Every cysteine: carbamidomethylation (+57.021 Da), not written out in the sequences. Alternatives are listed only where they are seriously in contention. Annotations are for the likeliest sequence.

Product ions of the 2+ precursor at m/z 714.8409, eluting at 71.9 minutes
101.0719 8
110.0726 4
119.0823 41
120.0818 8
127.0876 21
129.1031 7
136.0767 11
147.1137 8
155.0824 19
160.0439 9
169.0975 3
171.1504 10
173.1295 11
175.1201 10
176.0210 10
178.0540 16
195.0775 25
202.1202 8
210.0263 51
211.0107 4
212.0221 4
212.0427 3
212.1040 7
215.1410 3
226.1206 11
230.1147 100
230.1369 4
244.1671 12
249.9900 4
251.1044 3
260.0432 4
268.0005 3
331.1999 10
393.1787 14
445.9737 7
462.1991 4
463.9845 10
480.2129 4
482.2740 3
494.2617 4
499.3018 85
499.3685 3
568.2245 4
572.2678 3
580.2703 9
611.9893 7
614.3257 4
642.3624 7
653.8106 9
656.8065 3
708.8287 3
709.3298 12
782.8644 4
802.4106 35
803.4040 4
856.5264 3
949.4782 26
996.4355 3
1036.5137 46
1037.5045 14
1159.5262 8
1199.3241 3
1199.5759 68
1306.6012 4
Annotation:
- 175.12: y1 +R
- 499.30: y4 +PNL
- 614.33: y5 +D
- 802.41: y7 +ST
- 949.48: y8 +F
- 1036.51: y9 +S
- 1199.58: y10 +Y
- 230.11: b2 +TQ
- 393.18: b3 +Y
- 480.21: b4 +S
- 482.27: y4-NH3
- 212.10: b2-H2O
- 462.20: b4-H2O
- 202.12: a2
- 251.10: internal YS
- 101.07: Imm-Q
- 120.08: Imm-F
- 136.08: Imm-Y
Interpretation: TQYSFSTDPNLR
Chance of being right: 99%
Mods: none
Molecular formula: C62H93N17O22
Calculated mass: 1427.6681 Da
Precursor error: -0.6 ppm
Matched intensity: 51%
Bond coverage: 7 of 11
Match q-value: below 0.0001
Stretches of unproven order: T1-Q2, S6-T7, P9-L11

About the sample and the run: Proteins were cut into peptides with trypsin. Mass spectrometer used: Q Exactive.